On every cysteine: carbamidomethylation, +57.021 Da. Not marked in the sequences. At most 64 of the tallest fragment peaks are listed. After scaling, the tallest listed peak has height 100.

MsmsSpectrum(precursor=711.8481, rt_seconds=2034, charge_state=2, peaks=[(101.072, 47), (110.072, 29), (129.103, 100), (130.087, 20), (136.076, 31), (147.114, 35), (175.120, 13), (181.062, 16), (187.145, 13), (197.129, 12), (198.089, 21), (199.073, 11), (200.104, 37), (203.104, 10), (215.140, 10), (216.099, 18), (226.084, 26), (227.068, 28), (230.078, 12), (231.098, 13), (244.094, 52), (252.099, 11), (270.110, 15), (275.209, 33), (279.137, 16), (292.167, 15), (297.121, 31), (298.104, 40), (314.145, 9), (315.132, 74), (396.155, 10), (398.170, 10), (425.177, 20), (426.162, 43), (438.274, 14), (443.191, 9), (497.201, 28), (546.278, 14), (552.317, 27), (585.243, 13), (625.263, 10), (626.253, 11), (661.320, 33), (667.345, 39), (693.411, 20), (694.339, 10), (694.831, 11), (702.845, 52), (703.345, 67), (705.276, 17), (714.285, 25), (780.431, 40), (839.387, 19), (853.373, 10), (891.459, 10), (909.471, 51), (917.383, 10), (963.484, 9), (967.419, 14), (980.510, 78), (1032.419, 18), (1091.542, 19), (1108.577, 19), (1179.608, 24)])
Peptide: QDAQAEIDNYKK [99%]
PTMs: none
Mass error: +2.1 ppm
Bonds covered: 10 of 11
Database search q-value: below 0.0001
Protein match: V-type proton ATPase subunit G (VMA10, Q59U85)
Protein positions: 35-46
Organism: Candida albicans
Annotated peaks: a1 at 101.072 | y1-H2O at 129.103 | y1-NH3 at 130.087 | immonium Y at 136.076 | y1 at 147.114 | internal AQ at 200.104 | a2 at 216.099 | b2-H2O at 226.084 | b2-NH3 at 227.068 | internal DN at 230.078 | b2 at 244.094 | y2 at 275.209 | internal YK at 292.167 | b3-H2O at 297.121 | b3-NH3 at 298.104 | b3 at 315.132 | b4-H2O at 425.177 | b4-NH3 at 426.162 | y3 at 438.274 | b4 at 443.191 | b5-NH3 at 497.201 | y9-NH3(2+) at 546.278 | y4 at 552.317 | b6-H2O at 625.263 | y5 at 667.345 | precursor-H2O(2+) at 702.845 | precursor-NH3(2+) at 703.345 | y6 at 780.431 | b8-H2O at 853.373 | y7-H2O at 891.459 | y7 at 909.471 | y8-NH3 at 963.484 | b9-H2O at 967.419 | y8 at 980.510 | y9-NH3 at 1091.542 | y9 at 1108.577 | y10 at 1179.608

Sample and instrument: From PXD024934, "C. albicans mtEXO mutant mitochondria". The sample was obtained from Candida albicans. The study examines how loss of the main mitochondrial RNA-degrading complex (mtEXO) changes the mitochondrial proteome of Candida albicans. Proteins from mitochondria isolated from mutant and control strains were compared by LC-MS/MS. Sample conditions: material: isolated mitochondria; extract: FASP trypsin digest. Digestion of the proteins employed trypsin. Fragmentation was carried out by HCD, with LTQ Orbitrap Elite as the instrument.